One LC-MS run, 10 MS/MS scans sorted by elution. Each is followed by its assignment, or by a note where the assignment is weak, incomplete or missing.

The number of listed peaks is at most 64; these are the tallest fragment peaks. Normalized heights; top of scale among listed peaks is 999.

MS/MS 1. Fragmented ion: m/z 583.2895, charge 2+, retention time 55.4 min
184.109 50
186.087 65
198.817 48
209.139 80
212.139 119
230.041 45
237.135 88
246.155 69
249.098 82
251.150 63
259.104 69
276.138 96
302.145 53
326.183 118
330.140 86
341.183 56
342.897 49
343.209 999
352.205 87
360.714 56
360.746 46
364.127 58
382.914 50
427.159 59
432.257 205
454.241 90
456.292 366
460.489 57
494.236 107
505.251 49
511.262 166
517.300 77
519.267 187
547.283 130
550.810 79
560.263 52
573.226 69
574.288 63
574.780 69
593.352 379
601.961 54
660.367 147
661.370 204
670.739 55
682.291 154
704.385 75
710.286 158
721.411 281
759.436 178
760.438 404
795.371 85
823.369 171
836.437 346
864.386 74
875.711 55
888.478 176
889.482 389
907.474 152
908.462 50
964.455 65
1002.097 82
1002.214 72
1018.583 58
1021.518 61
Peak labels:
- y2, 246.155
- y3, 343.209
- y4, 456.292
- y5, 593.352
- y6, 721.411
- y7, 836.437
- y8, 907.474
- y8 2+, 454.241
- y9, 1021.518
- y9 2+, 511.262
- b3, 259.104
- b4, 330.140
- b6, 573.226
- b7, 710.286
- b8, 823.369
- y3-NH3, 326.183
- y6-NH3, 704.385
- b5-H2O, 427.159
- a4, 302.145
- a7, 682.291
- a8, 795.371
- precursor-H2O 2+, 574.288
- precursor-NH3 2+, 574.780
- NA internal, 186.087
- HL internal, 251.150
- DQHL internal, 494.236
Leading candidate: GSNADQHLPAR
Estimated probability: 99%
Modified residues: none; Calculated mass: 1164.5636 Da; Share of listed intensity explained: 53%; Backbone bonds with an ion: 8 of 10; Specificity: one end was not made by the enzyme

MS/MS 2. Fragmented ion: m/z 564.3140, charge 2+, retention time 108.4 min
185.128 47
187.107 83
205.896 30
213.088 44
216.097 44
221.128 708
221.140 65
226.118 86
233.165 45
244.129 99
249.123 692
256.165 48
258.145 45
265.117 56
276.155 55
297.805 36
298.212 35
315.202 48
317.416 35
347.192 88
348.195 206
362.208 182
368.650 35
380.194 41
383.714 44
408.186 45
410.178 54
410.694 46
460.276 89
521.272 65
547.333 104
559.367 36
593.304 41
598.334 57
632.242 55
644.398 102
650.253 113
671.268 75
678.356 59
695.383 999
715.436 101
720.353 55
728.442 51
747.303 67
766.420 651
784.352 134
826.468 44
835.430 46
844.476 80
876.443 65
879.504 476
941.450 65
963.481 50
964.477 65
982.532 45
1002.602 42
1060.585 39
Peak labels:
- y6, 598.334
- y7, 695.383
- y7 2+, 348.195
- y8, 766.420
- y8 2+, 383.714
- y9, 879.504
- b2, 249.123
- b3, 362.208
- y7-NH3, 678.356
- a2, 221.128
- IA internal, 185.128
- APG internal, 226.118
- PGD(-18.01)GV internal, 408.186
- PGD(-18.01)GVI internal, 521.272
Leading candidate: TFIAPGD(-18.01)GVIR
Estimated probability: 35%
Other candidates: something unlisted, 65%

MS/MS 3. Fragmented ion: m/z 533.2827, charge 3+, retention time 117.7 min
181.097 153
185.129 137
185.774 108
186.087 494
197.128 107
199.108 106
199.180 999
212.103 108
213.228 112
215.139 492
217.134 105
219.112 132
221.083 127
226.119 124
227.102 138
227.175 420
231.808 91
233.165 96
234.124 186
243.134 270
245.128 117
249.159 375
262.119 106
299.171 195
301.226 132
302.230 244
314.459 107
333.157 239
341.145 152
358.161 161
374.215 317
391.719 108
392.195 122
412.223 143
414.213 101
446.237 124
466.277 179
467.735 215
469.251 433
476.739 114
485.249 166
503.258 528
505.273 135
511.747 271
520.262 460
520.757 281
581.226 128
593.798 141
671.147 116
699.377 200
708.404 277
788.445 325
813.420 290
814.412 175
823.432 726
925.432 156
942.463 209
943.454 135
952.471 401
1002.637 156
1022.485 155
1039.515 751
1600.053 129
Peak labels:
- y3, 374.215
- y4, 503.258
- y6, 699.377
- y7, 813.420
- y8, 942.463
- y9, 1039.515
- y9 2+, 520.262
- y10 2+, 593.798
- b2, 227.175
- y4-H2O, 485.249
- y8-NH3, 925.432
- y9-NH3, 1022.485
- y9-NH3 2+, 511.747
- a2, 199.180
- IAN internal, 299.171
- ANF internal, 333.157
- PEN internal, 341.145
- IANF internal, 446.237
Leading candidate: IIANFPENLT(-18.01)EAQR
Estimated probability: 85%
Other candidates: something unlisted, 15%
Modified residues: dehydration on T10; Calculated mass: 1596.8260 Da; Share of listed intensity explained: 40%; Backbone bonds with an ion: 8 of 13

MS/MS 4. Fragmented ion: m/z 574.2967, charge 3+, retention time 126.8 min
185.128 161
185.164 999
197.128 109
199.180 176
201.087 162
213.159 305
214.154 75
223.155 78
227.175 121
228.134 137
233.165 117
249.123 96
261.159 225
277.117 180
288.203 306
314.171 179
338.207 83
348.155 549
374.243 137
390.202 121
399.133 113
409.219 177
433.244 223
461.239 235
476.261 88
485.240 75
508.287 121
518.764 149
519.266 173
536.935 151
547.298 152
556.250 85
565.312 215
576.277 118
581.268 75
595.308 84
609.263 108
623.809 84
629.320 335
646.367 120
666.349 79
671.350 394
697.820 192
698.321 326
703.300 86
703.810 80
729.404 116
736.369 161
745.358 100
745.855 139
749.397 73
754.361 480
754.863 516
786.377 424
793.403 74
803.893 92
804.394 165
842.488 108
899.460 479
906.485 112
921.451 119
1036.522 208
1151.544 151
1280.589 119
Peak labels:
- y3, 409.219
- y4, 508.287
- y5, 671.350
- y6, 786.377
- y7, 899.460
- y8, 1036.522
- y8 2+, 518.764
- y9, 1151.544
- y9 2+, 576.277
- y10, 1280.589
- y11 2+, 697.820
- y12 2+, 754.361
- y13 2+, 803.893
- b2, 213.159
- y12-H2O 2+, 745.358
- y12-NH3 2+, 745.855
- b6-H2O, 666.349
- b7-NH3, 804.394
- a2, 185.164
- LN internal, 228.134
- y8 2+ isotope, 519.266
- y11 2+ isotope, 698.321
- y12 2+ isotope, 754.863
Leading candidate: IVLNEDHLDYVFSR selected as M+1
Estimated probability: 99%
Modified residues: none; Calculated mass: 1718.8628 Da; Share of listed intensity explained: 50%; Backbone bonds with an ion: 11 of 13

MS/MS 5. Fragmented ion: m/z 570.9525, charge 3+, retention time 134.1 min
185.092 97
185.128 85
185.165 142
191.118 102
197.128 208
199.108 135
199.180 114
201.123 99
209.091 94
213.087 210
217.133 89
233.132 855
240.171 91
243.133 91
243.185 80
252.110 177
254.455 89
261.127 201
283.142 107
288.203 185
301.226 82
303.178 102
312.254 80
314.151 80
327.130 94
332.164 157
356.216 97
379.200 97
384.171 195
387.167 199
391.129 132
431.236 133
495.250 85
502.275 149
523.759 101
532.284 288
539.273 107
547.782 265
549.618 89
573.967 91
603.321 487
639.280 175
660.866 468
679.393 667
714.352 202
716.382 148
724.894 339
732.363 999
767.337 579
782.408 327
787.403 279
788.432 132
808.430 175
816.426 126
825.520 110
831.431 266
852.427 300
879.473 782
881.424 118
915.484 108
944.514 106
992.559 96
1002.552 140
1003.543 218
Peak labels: no assignments
Leading candidate: no confident match

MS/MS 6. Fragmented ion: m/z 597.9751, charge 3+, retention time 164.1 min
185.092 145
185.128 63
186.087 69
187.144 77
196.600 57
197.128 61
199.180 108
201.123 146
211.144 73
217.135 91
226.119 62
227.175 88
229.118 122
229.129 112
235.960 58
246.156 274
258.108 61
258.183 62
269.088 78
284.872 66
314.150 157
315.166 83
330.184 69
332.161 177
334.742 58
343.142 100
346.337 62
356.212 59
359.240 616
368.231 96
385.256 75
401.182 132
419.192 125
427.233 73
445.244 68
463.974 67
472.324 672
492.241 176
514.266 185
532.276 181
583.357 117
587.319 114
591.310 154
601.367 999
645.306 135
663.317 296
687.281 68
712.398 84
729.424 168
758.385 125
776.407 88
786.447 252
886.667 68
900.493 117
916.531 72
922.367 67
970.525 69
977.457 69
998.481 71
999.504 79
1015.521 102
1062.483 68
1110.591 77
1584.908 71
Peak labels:
- y2, 246.156
- y3, 359.240
- y4, 472.324
- y5, 601.367
- y6, 729.424
- y7, 786.447
- y8, 900.493
- y9, 1015.521
- b2, 185.092
- b3, 332.161
- b4, 419.192
- b5, 532.276
- b6, 663.317
- b7, 776.407
- b10, 1062.483
- y2-NH3, 229.129
- y5-H2O, 583.357
- y6-NH3, 712.398
- y6-H2O 2+, 356.212
- y9-NH3, 998.481
- y10-H2O, 1110.591
- b3-H2O, 314.150
- b4-H2O, 401.182
- b5-H2O, 514.266
- b6-H2O, 645.306
- b7-H2O, 758.385
- LA internal, 185.128
- GQ internal, 186.087
- IL-CO internal, 199.180
- SL internal, 201.123
- IL internal, 227.175
- LD internal, 229.118
- QE internal, 258.108
- PFSL internal, 445.244
Leading candidate: SPFSLMLDNGQEILAR selected as M+1
Estimated probability: 99%
Modified residues: none; Calculated mass: 1789.9033 Da; Share of listed intensity explained: 72%; Backbone bonds with an ion: 13 of 15

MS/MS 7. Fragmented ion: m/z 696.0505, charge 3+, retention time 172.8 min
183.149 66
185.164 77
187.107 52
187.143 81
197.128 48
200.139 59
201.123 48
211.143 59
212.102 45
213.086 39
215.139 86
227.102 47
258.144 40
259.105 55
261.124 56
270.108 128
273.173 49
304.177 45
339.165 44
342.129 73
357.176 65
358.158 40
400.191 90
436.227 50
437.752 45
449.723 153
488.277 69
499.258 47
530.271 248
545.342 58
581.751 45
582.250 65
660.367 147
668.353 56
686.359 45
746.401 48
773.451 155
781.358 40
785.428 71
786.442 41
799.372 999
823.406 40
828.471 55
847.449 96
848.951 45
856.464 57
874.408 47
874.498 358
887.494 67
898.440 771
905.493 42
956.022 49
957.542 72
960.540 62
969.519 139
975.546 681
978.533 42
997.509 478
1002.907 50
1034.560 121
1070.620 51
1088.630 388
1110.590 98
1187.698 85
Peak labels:
- y4, 545.342
- y4 2+, 273.173
- y5, 660.367
- y6, 773.451
- y7, 874.498
- y7 2+, 437.752
- y8, 975.546
- y8 2+, 488.277
- y9, 1088.630
- y10, 1187.698
- b2, 304.177
- b4, 530.271
- b7, 799.372
- b7 2+, 400.191
- b8, 898.440
- b8 2+, 449.723
- b9, 997.509
- b9 2+, 499.258
- b10, 1110.590
- b15 2+, 848.951
- b16 2+, 905.493
- y2-H2O, 258.144
- y8-H2O, 957.542
- y9-H2O, 1070.620
- y17-H2O 2+, 956.022
- b7-H2O, 781.358
- a9, 969.519
- LT-CO internal, 187.143
- LT-H2O internal, 197.128
- LT internal, 215.139
- PE internal, 227.102
- PGD internal, 270.108
Leading candidate: RFPEPGDVVLTTIDRLEK selected as M+1
Estimated probability: 99%
Modified residues: none; Calculated mass: 2084.1266 Da; Share of listed intensity explained: 76%; Backbone bonds with an ion: 12 of 17

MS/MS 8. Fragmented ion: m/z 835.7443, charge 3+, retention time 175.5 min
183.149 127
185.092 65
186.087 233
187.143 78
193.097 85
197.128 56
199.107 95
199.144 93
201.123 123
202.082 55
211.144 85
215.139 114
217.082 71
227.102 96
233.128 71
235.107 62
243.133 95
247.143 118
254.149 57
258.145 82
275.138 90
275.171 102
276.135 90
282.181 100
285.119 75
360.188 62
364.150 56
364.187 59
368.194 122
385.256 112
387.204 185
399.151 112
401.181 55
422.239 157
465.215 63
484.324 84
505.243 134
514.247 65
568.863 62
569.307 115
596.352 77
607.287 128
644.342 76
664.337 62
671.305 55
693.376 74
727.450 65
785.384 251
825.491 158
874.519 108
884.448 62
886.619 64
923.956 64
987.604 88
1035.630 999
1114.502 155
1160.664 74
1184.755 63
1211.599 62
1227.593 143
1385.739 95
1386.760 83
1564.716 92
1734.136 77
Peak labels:
- y2, 275.171
- y3, 422.239
- y4, 569.307
- y6, 785.384
- y7, 884.448
- y9, 1114.502
- y10, 1227.593
- b2, 186.087
- y2-NH3, 258.145
- b4-H2O, 368.194
- b6-H2O, 644.342
- SEF internal, 364.150
- SLY internal, 364.187
Leading candidate: ANISLYISGQTELDDVSEFFQK selected as M+1
Estimated probability: 90%
Modified residues: none; Calculated mass: 2503.2118 Da; Share of listed intensity explained: 23%; Backbone bonds with an ion: 8 of 21

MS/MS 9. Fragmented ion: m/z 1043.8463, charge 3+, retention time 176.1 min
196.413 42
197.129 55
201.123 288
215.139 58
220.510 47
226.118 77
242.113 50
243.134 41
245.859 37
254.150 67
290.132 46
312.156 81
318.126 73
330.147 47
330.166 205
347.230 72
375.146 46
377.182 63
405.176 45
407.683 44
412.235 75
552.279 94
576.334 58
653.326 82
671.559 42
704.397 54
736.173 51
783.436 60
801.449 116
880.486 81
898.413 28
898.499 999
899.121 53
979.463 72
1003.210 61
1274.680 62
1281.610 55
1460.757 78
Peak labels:
- y3, 347.230
- y5, 576.334
- y6, 704.397
- y7, 801.449
- y8, 898.499
- y11, 1274.680
- y12, 1460.757
- b2, 201.123
- b3, 330.166
- y7-H2O, 783.436
- y8-H2O, 880.486
- b3-H2O, 312.156
- PV internal, 197.129
- EI-CO internal, 215.139
- QP internal, 226.118
- SPG internal, 242.113
- EI internal, 243.134
- PVG internal, 254.150
- WM-CO internal, 290.132
- WM internal, 318.126
- FTQ internal, 377.182
- SPGY internal, 405.176
- PPQTQ internal, 552.279
- PPQTQT internal, 653.326
Leading candidate: TVEISPGYSYPVGWMWFTQPPQTQTVK selected as M+2
Estimated probability: 90%
Modified residues: none; Calculated mass: 3126.5161 Da; Share of listed intensity explained: 81%; Backbone bonds with an ion: 9 of 26

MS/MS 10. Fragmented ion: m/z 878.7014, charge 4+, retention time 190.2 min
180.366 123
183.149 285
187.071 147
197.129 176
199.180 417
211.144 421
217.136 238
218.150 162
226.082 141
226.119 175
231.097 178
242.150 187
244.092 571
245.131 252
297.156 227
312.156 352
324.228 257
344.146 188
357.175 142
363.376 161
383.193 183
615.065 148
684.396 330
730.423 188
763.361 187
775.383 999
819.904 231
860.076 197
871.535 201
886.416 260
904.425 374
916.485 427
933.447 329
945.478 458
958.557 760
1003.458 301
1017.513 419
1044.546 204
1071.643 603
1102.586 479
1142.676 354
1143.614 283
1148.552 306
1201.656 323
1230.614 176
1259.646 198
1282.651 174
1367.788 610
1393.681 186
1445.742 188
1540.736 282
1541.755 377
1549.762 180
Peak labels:
- y2, 218.150
- y7, 775.383
- y8, 904.425
- y9, 1017.513
- y10, 1148.552
- b8, 933.447
- b11, 1230.614
- b12, 1393.681
- b13, 1540.736
- y8-H2O, 886.416
- a2, 199.180
- PLI internal, 324.228
Leading candidate: LLDYGYHAPTVYFPLIVSEALMIEPTETEAK selected as M+1
Estimated probability: 90%
Modified residues: none; Calculated mass: 3509.7680 Da; Share of listed intensity explained: 27%; Backbone bonds with an ion: 9 of 30

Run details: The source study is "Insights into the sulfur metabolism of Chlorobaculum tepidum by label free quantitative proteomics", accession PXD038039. Organism of origin: Chlorobaculum tepidum TLS. Digestion protease: trypsin. Spectra were acquired by HCD fragmentation.